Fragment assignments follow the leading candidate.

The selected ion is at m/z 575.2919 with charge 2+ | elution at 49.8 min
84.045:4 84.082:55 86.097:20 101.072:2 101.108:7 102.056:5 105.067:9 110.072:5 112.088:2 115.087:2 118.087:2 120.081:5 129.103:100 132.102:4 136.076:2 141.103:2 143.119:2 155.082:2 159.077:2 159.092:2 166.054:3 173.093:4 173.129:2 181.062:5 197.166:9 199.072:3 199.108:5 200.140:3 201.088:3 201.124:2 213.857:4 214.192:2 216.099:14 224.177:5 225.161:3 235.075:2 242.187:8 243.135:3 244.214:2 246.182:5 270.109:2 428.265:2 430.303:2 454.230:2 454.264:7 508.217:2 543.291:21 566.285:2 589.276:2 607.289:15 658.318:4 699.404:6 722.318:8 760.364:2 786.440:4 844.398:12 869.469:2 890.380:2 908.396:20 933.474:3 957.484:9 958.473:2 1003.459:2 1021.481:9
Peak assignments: 166.054 is y1 +M(+15.99); 508.217 is y4 +REG; 607.289 is y5 +V; 722.318 is y6 +D; 908.396 is y7 +W; 1021.481 is y8 +L; 242.187 is b2 +KL; 428.265 is b3 +W; 543.291 is b4 +D; 159.077 is y2-64; 589.276 is y5-18; 658.318 is y6-64; 844.398 is y7-64; 890.380 is y7-18; 957.484 is y8-64; 224.177 is b2-18; 225.161 is b2-17; 101.108 is a1; 214.192 is a2; 566.285 is precursor-18^2+; 84.045 is Imm-E-18; 84.082 is Imm-K-17; 86.097 is Imm-L/I; 102.056 is Imm-E; 112.088 is Imm-R-17; 159.092 is Imm-W
Hits:
1. KLWDVREGM(+15.99): 80%
2. KLWDVRDSM: 15%
The fragments do not clearly separate these candidates.
Precursor neutral mass: 1148.569 Da

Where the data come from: The material is from Homo sapiens. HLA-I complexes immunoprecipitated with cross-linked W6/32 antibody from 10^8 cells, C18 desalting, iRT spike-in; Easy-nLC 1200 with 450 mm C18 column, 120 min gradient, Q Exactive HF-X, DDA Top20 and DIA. Sample conditions: strain: HAP1; material: cultured cells; extract: HLA class I immunopeptides (W6/32 immunoprecipitation). Note that the peptides were measured with no protease digestion. Fragmentation | HCD.